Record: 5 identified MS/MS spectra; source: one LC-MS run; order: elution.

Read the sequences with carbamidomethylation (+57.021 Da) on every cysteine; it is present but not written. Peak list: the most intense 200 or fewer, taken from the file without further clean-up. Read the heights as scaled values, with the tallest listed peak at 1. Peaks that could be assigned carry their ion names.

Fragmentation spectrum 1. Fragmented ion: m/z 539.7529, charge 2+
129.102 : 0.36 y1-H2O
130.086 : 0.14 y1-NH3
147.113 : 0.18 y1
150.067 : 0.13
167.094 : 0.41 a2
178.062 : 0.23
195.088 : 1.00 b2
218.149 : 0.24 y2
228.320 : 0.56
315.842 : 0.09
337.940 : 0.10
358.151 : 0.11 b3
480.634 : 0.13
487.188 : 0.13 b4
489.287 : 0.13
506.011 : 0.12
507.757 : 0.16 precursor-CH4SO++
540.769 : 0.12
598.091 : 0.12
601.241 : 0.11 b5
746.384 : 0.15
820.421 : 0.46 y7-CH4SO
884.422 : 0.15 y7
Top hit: GHYENM[Oxidation]IAK - 99%
Monoisotopic mass: 1077.4913 Da
Bond coverage: 6 of 8
From protein: Uncharacterized protein, YkwD family (NCTC10529_02061, A0AAX2J747)
Residues whose order the peaks leave open: G1-H2, M6-I7

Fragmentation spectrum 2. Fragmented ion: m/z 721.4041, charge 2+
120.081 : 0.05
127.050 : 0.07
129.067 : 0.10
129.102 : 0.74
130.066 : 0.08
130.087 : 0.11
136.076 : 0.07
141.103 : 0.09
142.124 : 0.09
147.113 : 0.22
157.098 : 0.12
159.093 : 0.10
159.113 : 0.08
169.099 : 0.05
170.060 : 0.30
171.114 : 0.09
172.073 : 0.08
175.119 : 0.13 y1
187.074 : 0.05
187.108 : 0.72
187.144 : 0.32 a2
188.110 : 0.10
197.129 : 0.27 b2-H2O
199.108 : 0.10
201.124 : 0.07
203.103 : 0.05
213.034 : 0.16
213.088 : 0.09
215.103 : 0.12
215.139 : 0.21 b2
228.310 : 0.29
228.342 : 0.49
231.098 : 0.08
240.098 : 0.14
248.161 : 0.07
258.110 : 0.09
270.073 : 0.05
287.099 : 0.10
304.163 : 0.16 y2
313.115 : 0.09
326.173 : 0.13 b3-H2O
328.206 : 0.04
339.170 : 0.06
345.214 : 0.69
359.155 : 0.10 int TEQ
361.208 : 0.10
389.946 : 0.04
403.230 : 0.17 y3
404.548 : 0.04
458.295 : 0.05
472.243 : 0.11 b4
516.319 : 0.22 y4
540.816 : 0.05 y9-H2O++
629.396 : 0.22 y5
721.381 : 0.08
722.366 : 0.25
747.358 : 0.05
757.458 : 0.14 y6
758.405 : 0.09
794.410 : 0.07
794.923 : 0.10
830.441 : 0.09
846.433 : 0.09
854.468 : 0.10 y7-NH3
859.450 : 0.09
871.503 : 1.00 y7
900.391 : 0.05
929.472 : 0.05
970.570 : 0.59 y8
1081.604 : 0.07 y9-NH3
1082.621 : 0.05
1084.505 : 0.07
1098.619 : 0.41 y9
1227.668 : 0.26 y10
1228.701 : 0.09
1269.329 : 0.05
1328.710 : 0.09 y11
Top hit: LTEQVNQLLVER - 99%
Monoisotopic mass: 1440.7936 Da
Bond coverage: 11 of 11
From protein: Periplasmic protein (NCTC10529_00556, A0AAX2J490)
Residues whose order the peaks leave open: none

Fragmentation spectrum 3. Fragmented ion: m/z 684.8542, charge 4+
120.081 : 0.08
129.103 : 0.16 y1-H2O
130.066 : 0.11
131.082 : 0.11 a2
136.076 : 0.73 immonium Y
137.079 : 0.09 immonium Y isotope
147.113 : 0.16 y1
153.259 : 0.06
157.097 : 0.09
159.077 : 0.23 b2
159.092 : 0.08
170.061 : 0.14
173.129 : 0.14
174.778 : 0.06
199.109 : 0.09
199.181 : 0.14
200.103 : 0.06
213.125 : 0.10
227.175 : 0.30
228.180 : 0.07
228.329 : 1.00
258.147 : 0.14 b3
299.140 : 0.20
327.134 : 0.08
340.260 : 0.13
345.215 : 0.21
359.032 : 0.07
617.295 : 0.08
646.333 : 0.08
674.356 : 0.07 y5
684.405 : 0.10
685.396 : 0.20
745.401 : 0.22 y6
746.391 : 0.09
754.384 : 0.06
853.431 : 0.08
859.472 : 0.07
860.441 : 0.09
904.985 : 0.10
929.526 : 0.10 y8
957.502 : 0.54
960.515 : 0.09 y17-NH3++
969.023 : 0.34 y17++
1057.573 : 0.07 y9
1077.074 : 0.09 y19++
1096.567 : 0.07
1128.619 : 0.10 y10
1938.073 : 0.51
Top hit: TGVYYTDPAEREIIAQALANEQRK - 90%
Monoisotopic mass: 2735.3879 Da
Bond coverage: 10 of 23
From protein: Multifunctional fusion protein (msrAB, A0AAX2IZY8)
Residues whose order the peaks leave open: T1-G2, T6-D7, P8-I14, A17-L18, N20-R23

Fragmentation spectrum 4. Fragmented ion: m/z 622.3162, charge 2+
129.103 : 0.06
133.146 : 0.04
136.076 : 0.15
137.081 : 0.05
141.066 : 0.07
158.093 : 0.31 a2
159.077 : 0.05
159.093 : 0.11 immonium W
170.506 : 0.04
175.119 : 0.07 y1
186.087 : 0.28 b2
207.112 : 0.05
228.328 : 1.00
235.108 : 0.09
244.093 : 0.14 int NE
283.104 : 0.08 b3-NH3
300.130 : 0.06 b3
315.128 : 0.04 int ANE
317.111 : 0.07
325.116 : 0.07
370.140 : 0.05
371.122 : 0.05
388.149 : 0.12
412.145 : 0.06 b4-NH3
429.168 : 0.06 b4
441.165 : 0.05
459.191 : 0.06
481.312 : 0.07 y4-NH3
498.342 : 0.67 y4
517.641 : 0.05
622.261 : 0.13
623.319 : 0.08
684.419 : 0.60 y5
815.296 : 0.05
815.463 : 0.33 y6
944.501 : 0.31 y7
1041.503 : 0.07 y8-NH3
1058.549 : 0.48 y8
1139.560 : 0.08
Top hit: NANEMWPILR - 99%
Monoisotopic mass: 1242.6179 Da
Bond coverage: 6 of 9
From protein: Lipoprotein (NCTC10529_01511, A0AAX2J5E4)
Residues whose order the peaks leave open: N1-A2, P7-L9

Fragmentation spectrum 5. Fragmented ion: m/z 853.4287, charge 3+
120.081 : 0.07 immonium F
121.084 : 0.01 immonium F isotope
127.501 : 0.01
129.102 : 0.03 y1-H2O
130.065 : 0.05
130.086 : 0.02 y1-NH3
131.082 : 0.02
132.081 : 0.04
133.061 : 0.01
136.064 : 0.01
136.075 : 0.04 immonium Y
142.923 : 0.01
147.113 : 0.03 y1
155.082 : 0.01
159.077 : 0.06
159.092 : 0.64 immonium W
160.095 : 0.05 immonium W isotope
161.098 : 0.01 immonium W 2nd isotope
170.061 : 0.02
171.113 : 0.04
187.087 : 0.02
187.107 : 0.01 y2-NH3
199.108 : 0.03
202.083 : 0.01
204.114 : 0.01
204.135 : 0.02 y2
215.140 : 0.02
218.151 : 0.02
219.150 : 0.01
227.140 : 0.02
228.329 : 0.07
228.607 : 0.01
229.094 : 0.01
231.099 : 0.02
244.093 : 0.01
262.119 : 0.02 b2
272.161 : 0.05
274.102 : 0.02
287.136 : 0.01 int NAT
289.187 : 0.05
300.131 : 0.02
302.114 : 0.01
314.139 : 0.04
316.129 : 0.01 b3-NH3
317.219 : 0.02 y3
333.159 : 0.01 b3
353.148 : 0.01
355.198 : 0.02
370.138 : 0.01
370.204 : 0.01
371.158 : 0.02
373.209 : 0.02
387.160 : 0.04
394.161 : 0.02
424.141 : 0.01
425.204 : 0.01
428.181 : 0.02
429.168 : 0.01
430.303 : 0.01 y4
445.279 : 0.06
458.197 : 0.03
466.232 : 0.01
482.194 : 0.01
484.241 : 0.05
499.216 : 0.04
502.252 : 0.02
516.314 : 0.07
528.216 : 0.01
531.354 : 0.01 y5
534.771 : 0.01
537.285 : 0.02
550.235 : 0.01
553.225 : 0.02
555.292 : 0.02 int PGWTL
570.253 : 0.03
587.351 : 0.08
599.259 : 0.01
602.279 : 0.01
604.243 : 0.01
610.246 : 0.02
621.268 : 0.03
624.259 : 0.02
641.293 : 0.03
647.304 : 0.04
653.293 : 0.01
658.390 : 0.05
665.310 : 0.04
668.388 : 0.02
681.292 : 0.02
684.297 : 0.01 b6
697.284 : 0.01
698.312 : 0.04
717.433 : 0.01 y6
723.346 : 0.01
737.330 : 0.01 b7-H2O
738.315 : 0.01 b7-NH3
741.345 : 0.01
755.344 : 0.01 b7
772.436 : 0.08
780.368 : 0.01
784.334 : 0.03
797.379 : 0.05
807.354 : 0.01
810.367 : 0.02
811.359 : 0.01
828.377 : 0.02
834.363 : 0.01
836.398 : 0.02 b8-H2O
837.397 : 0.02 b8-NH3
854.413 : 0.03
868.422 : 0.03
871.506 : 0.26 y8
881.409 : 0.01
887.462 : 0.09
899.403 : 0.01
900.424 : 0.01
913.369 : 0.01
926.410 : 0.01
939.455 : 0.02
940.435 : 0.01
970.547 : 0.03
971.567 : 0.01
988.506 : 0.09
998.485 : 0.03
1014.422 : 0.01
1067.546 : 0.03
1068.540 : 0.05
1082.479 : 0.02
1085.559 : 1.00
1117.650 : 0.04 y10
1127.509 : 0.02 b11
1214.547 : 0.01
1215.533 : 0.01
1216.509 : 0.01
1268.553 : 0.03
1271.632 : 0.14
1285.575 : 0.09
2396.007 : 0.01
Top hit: FNATSYAVSADWQFVPGWTLLGK - 90%
Monoisotopic mass: 2557.2642 Da
Bond coverage: 13 of 22
From protein: Heme-repressible hemoglobin-binding protein (hgpA, A0AAX2J340)
Residues whose order the peaks leave open: F1-N2, T4-Y6, V8-D11, W12-Q13, F14-V15, P16-G17
Likely also present: SALTEYYASNNAWPTDNAAAGVAAK [z=3] - b2 159.077, y2 218.151, b3 272.161, y3 289.187, b4 373.209, y5 445.279, b5 502.252, y6 516.314, y7 587.351, y8 658.390, y9 772.436, y10 887.462, y11 988.506, y12 1085.559, b11 1214.547, b12 1285.575

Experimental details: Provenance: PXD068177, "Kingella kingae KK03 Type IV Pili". In terms of species, the sample is from Kingella kingae PYKK081. Digestion was done with trypsin. The mass spectrometer used for acquisition was Orbitrap Exploris 480.